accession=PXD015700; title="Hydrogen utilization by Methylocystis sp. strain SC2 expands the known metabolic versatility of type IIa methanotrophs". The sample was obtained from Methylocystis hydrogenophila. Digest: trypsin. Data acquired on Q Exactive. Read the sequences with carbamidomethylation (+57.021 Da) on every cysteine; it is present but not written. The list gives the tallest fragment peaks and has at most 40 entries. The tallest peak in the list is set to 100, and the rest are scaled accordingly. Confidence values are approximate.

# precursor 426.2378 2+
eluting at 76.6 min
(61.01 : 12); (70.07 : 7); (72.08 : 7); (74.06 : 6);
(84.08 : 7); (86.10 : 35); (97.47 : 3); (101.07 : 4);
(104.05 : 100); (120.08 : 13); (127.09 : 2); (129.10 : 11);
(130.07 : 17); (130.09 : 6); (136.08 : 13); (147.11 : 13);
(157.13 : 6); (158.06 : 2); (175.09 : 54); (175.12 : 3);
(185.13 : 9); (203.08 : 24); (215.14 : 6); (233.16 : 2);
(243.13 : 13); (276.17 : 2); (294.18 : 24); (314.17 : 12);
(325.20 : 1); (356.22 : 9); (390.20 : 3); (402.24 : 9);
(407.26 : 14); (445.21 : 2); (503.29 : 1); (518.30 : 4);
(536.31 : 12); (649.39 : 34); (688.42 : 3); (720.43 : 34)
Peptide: MALELFK
ID confidence: 99%
Modifications: none | Theoretical neutral mass: 850.4623 Da | Matched intensity: 83% | Backbone bonds with an ion: 6 of 6 | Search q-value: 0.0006 | Observed mass: 850.461 Da | Residues the ladder does not order: none
Labelled peaks: M immonium = 104.05; a2 = 175.09; L/I immonium = 86.10; y6 = 720.43; y5 = 649.39; y2 = 294.18; b2 = 203.08; y3 = 407.26; y1 = 147.11; F immonium = 120.08; int. LE = 243.13; int. ALE = 314.17; y4 = 536.31; y1-H2O = 129.10; int. AL = 185.13; int. LEL = 356.22; K-NH3 immonium = 84.08; int. AL-CO = 157.13; int. LE-CO = 215.14; y1-NH3 = 130.09; y4-H2O = 518.30; int. ELF = 390.20; y2-H2O = 276.17; b4 = 445.21; y5 2+ = 325.20; int. LELF = 503.29